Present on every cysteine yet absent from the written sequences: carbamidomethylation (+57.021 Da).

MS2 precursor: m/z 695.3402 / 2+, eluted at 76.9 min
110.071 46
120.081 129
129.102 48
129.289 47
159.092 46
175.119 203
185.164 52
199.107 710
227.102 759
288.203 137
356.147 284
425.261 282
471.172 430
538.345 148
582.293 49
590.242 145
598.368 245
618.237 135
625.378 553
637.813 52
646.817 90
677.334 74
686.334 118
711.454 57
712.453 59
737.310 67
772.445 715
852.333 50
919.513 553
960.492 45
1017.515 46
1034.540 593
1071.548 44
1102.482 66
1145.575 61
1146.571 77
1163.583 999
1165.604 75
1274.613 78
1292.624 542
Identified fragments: 175.119 y1; 288.203 y2; 425.261 y3; 538.345 y4; 625.378 y5; 772.445 y6; 919.513 y7; 1034.540 y8; 1163.583 y9; 582.293 y9++; 1292.624 y10; 646.817 y10++; 227.102 b2; 356.147 b3; 471.172 b4; 618.237 b5; 852.333 b7; 1102.482 b9; 1017.515 y8-NH3; 1145.575 y9-H2O; 1274.613 y10-H2O; 637.813 y10-H2O++; 199.107 a2; 590.242 a5; 686.334 prec-H2O++; 110.071 imm H; 120.081 imm F; 1146.571 y9-H2O isotope
Peptide call: PEEDFFSIHIR (0.99)
Theoretical neutral mass: 1388.6725 Da; Precursor mass error: -4.8 ppm; Species: Rattus norvegicus; Termini: one end was not made by the enzyme; Order taken from the database: none

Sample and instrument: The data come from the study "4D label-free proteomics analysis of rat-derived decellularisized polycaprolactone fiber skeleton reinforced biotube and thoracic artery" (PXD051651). Sample source (organism): Rattus norvegicus. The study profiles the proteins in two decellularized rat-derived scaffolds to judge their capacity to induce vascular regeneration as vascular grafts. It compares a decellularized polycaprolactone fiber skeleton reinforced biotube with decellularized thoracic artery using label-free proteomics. Decellularized scaffolds trypsin-digested; peptides separated on EASY-nLC 1000 nano-UHPLC, NSI ionization, analysed label-free (4D) on Orbitrap Exploris 480. The sample: material: decellularized polycaprolactone fiber reinforced biotube. Digestion of the proteins employed trypsin. Fragmentation | HCD.